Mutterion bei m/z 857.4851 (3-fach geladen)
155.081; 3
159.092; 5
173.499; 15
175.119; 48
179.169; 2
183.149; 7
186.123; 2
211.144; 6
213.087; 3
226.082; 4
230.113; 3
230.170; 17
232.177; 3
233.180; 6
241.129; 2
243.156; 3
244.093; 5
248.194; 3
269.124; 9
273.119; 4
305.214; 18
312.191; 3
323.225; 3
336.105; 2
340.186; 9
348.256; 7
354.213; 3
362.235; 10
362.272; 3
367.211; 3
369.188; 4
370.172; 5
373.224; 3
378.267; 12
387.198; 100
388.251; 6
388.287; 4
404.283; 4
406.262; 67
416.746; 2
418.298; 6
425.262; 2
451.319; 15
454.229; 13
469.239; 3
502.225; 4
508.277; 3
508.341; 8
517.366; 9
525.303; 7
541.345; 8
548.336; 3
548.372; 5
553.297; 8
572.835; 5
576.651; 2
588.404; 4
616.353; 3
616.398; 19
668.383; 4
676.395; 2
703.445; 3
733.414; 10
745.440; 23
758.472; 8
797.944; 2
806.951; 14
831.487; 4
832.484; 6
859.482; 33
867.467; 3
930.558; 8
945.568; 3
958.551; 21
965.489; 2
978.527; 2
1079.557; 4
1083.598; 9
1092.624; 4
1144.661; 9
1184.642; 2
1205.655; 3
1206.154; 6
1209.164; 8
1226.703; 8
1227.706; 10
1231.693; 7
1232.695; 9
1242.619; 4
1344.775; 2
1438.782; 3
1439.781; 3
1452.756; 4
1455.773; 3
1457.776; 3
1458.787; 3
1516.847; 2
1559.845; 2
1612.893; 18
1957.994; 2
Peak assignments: internal PG = 155.081; y1 = 175.119; internal PL-CO = 183.149; internal PL = 211.144; internal DP = 213.087; internal EN-H2O = 226.082; internal EN = 244.093; internal PGN = 269.124; y2-NH3 = 273.119; tag ion = 305.214; internal PLE = 340.186; y3-H2O = 369.188; y3-NH3 = 370.172; a1 = 378.267; y3 = 387.198; b1 = 406.262; internal PLEN = 454.229; internal PGNLS = 469.239; y4 = 502.225; internal K(tmtpro)D = 548.336; internal PLENV = 553.297; y7++ = 572.835; a3 = 588.404; y8++ = 616.353; b3 = 616.398; b4 = 745.440; internal PIK(tmtpro)D = 758.472; y12-H2O++ = 797.944; y12++ = 806.951; a5 = 831.487; b5 = 859.482; a6 = 930.558; b6 = 958.551; b15++ = 1092.624; y7 = 1144.661; y8 = 1231.693; y8 M+1 = 1232.695; y9 = 1344.775; y12 = 1612.893
Top hit: (tmtpro)-TPLENVPGNLSPIK(tmtpro)DPDR
Assignment confidence: very high, 99%
Other possibilities: none found
Modified residues: a TMTpro tag on the N-terminus and a TMTpro tag on K14
Calculated monoisotopic mass: 2569.4361 Da
Error: -1.0 ppm
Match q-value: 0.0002
Source protein: Neurobeachin (Nbea, A0A8I6AP41)
Taxon: Rattus norvegicus
Observed mass: 2569.433 Da
Order not fixed by the main ion series: P2-L3, P7-N9, P12-K14, P16-D17

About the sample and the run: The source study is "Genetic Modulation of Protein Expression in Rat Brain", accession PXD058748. Sample: Rattus norvegicus. Conditions of this sample: material: whole brain. Cleaved with trypsin. The spectra come from Orbitrap Fusion, and fragmentation was by HCD.